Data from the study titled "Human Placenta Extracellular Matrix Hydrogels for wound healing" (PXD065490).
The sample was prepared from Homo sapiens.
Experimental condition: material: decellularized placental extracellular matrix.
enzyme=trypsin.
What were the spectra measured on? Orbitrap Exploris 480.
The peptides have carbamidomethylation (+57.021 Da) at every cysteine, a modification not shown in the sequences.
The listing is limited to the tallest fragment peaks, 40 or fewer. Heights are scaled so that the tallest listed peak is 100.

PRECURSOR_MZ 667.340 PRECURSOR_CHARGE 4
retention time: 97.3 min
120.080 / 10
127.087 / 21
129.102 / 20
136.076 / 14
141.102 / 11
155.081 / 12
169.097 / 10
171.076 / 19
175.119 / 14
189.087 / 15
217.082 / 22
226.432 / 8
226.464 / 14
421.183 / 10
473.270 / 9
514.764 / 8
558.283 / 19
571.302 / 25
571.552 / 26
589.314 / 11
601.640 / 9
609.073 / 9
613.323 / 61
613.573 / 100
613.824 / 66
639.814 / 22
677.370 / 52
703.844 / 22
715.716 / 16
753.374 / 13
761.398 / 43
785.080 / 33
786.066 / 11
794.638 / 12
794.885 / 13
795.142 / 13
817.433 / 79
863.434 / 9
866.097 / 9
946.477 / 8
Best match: TDPAHDVRVAVVQYSGTGQQRPER [0.90]
Mods: none
Formula: C112H180N38O38
Bonds covered: 11 of 23
Protein: Collagen alpha-1(VI) chain (COL6A1, P12109)
Position in protein: 865-888
Protein's organism: Homo sapiens
Measured neutral mass: 2665.331 Da
Peak labels:
y1	175.119
y9(2+)	514.764
y10(2+)	558.283
y11(2+)	639.814
y12(2+)	703.844
y13(2+)	753.374
y18(3+)	677.370
y19(3+)	715.716
y20(3+)	761.398
y21(3+)	785.080
y22(3+)	817.433
y22(4+)	613.323
b2	217.082
a2	189.087
int PA-28	141.102
int PA	169.097
int DPAH	421.183
Y immonium	136.076
y22(4+) M+1	613.573
y22(4+) M+2	613.824